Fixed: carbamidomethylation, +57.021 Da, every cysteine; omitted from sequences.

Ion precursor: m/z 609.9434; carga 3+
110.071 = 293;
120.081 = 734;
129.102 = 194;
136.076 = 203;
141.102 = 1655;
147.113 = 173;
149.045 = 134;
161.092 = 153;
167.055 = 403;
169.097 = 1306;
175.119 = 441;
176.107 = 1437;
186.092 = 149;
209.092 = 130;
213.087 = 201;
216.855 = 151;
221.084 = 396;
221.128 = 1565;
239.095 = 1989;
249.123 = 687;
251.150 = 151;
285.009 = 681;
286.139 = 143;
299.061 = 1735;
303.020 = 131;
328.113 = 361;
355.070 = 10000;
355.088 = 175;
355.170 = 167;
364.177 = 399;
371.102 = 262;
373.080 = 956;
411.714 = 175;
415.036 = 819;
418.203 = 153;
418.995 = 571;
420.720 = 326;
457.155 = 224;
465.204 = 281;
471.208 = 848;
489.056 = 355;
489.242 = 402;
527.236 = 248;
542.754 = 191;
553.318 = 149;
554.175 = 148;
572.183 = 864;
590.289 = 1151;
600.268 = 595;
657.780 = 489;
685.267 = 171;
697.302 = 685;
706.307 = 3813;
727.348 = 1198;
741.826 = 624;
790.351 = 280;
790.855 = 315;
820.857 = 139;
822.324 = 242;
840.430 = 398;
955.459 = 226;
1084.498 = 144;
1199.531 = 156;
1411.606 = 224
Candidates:
1) FTPAPDDEDIHTANER: confident, 99%
Molecular formula: C77H114N22O30 | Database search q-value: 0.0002 | Source protein: Argininosuccinate lyase (A0A0F7SMB7) | Protein positions: 80-95 | Protein's organism: Phaffia rhodozyma
Marked peaks: 706.307 = y12++ | 221.128 = a2 | 727.348 = y6 | 590.289 = y5 | 572.183 = internal-PDDED | 120.081 = immonium F | 249.123 = b2 | 697.302 = y12-H2O++ | 741.826 = y13++ | 600.268 = y10++ | 657.780 = y11++ | 175.119 = y1 | 489.242 = y4 | 364.177 = y6++ | 840.430 = y7 | 328.113 = internal-PDD | 420.720 = y7++ | 790.855 = y14++ iso1 | 110.071 = immonium H | 790.351 = y14++ | 527.236 = y14+++ | 955.459 = y8 | 1411.606 = y12 | 457.155 = internal-PDDE | 542.754 = y9++ | 411.714 = y7-H2O++ | 685.267 = internal-PDDEDI | 355.170 = y6-H2O++ | 1199.531 = y10 | 418.203 = y3 | 1084.498 = y9

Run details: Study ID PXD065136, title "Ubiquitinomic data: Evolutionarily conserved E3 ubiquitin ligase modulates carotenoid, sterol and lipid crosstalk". The sample was sourced from Phaffia rhodozyma. Recorded for this sample: strain: CBS 6938; material: cells; time: 12 h culture; extract: K-ε-GG ubiquitin remnant peptide enrichment. The protein sample was treated with trypsin for digestion. For these measurements the instrument was Q Exactive HF-X and fragmentation was done by HCD.